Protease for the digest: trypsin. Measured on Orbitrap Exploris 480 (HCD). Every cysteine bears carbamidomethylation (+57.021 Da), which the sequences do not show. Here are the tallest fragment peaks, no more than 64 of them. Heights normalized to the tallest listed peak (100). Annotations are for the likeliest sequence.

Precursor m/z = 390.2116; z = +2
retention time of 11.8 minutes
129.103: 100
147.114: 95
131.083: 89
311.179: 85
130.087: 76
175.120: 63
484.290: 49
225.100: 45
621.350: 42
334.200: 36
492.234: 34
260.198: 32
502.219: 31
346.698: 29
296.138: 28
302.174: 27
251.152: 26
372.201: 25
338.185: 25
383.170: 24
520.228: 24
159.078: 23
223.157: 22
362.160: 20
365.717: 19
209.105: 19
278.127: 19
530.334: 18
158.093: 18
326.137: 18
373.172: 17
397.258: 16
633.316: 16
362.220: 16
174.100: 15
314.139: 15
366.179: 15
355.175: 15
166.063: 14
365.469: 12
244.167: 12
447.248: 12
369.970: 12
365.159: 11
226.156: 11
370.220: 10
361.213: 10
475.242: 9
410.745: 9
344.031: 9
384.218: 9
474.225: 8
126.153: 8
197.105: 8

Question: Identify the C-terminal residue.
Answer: Lysine (K).

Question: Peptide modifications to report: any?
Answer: None.

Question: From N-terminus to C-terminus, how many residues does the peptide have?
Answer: Number of residues: 7.

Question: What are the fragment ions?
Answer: y1 (147.11), y2 (260.20), y3 (397.26), y4 (484.29), b2 (209.11), b3 (296.14), b4 (383.17), b5 (520.23), b6 (633.32), y1-H2O (129.10), y1-NH3 (130.09), b3-H2O (278.13), b4-H2O (365.16), b5-H2O (502.22), a4 (355.18), a5 (492.23), int. SHL (338.19)

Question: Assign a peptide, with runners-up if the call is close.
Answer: AHSSHLK
Match probability: 0.90
Could also be: n/a